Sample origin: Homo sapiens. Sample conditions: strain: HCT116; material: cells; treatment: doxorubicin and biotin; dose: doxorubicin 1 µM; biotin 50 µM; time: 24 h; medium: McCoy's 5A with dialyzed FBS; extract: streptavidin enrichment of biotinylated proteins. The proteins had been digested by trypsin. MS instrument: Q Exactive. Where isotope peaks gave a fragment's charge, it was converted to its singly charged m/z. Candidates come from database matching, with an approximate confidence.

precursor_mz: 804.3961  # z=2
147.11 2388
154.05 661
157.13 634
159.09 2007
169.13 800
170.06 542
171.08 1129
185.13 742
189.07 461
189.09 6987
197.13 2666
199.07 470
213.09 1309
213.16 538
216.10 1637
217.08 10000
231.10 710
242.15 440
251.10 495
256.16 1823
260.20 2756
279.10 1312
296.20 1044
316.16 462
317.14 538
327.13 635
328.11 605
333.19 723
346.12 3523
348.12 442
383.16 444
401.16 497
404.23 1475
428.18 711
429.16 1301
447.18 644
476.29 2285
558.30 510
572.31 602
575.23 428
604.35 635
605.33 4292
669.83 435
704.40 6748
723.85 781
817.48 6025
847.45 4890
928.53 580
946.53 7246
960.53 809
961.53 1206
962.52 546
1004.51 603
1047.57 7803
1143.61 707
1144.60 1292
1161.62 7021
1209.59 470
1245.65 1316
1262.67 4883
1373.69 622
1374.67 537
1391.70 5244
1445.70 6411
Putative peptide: SEETNTEIVECILK
Est. probability: 0.99
Elemental formula: C67H114N16O27S
Precursor error: +1.0 ppm
Matched intensity: 70%
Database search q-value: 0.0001
Protein: Proliferation marker protein Ki-67 (MKI67, P46013)
Protein positions: 893-906
Protein's organism: Homo sapiens
Order taken from the database: S1-E2, C11-I12
Matched peaks: y1 at 147.11 | a2 at 189.09 | b2-H2O at 199.07 | int(ET-H2O) at 213.09 | int(IV) at 213.16 | int(TN) at 216.10 | b2 at 217.08 | int(ET) at 231.10 | y2 at 260.20 | int(TNT) at 317.14 | b3-H2O at 328.11 | b3 at 346.12 | b4-H2O at 429.16 | b4 at 447.18 | y4 at 476.29 | y10-H2O++ at 572.31 | y5 at 605.33 | y6 at 704.40 | y7 at 817.48 | y8 at 946.53 | y9 at 1047.57 | y10-H2O at 1143.61 | y10-NH3 at 1144.60 | y10 at 1161.62 | y11-NH3 at 1245.65 | y11 at 1262.67 | y12-H2O at 1373.69 | y12-NH3 at 1374.67 | y12 at 1391.70